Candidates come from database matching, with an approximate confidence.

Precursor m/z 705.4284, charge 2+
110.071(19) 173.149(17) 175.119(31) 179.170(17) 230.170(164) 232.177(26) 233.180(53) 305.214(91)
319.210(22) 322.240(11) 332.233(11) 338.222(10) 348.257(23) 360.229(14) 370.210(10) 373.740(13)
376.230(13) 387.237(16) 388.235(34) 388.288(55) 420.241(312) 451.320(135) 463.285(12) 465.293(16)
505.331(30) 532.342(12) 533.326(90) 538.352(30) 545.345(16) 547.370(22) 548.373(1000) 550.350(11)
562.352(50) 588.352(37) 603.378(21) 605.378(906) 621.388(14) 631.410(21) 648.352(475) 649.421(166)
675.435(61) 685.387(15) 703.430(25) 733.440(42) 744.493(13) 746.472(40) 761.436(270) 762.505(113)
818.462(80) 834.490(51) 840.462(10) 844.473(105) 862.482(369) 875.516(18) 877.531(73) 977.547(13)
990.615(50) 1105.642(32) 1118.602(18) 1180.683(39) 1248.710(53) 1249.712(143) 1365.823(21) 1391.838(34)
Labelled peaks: cleaved tag 305.214, b1 420.241, y1 451.320, a2 505.331, b2 533.326, y2 548.373, y3-H2O 631.410, b3 648.352, y3 649.421, a4 733.440, y4-H2O 744.493, b4 761.436, y4 762.505, a5 834.490, b5-H2O 844.473, b5 862.482, y5 877.531, y6 990.615
Best hit: (+304.21)-DIDLTPK(+304.21)
Confidence: very strong, 99%
Elemental formula: C51[13C]14H110N10[15N]4O19; Theoretical neutral mass: 1408.8423 Da; Error: -0.0 ppm; Neutral mass: 1408.842 Da; Order not fixed by the main ion series: none

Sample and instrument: The sample is from Mus musculus. The sample: strain: C57BL/6J; genotype: wild type; mixed in run: ages 6, 15, 24 and 30 months. The proteins were cleaved with trypsin. MS instrument: Orbitrap Fusion Lumos.